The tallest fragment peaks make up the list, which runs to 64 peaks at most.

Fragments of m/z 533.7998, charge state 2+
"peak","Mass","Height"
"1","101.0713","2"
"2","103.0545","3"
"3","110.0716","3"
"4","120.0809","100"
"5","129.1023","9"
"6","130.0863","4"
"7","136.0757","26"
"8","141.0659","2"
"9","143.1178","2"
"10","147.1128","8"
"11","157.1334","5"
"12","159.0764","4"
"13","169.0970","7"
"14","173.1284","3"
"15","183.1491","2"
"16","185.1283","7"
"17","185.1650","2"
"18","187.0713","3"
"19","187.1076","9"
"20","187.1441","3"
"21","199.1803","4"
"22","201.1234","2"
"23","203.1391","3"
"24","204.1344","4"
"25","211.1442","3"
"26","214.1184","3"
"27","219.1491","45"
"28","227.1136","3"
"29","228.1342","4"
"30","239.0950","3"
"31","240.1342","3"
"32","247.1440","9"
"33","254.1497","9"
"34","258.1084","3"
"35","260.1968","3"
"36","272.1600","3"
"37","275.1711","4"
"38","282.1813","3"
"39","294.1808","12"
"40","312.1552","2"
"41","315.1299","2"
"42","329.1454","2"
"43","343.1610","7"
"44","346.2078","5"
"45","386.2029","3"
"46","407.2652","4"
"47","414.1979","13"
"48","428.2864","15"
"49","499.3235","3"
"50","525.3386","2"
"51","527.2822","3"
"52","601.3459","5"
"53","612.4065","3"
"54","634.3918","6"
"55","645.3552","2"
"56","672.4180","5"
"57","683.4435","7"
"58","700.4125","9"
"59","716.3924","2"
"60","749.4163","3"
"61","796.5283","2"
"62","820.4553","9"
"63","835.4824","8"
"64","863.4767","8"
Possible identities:
- FVADVGAIFK 99%
Modified residues: none
Elemental formula: C52H79N11O13
Calculated monoisotopic mass: 1065.5859 Da
Error: -0.8 ppm
Cleavages seen: 6 of 9
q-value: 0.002
Source protein: Small ribosomal subunit protein bS1 (rpsA, O33698)
Position in protein: 228-237
Taxon: Synechococcus elongatus
Stretches of unproven order: F1-V2, V5-A7
Identified fragments: 120.0809 [imm F], 129.1023 [y1-H2O], 130.0863 [y1-NH3], 147.1128 [y1], 157.1334 [internal-AI-CO], 159.0764 [internal-AD-CO], 185.1283 [internal-AI], 187.0713 [internal-AD], 219.1491 [a2], 228.1342 [internal-VGA], 247.1440 [b2], 294.1808 [y2], 343.1610 [internal-ADVG], 407.2652 [y3], 634.3918 [y6], 749.4163 [y7], 820.4553 [y8]

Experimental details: Taxonomy: Synechococcus elongatus PCC 7942 = FACHB-805. Sample conditions: strain: PCC 7942; material: isolated thylakoid membranes; genotype: wild type; medium: BG11; treatment: growth light (40 µmol photons m-2 s-1); time: 14 days. Digested with trypsin. Spectrometer: Q Exactive.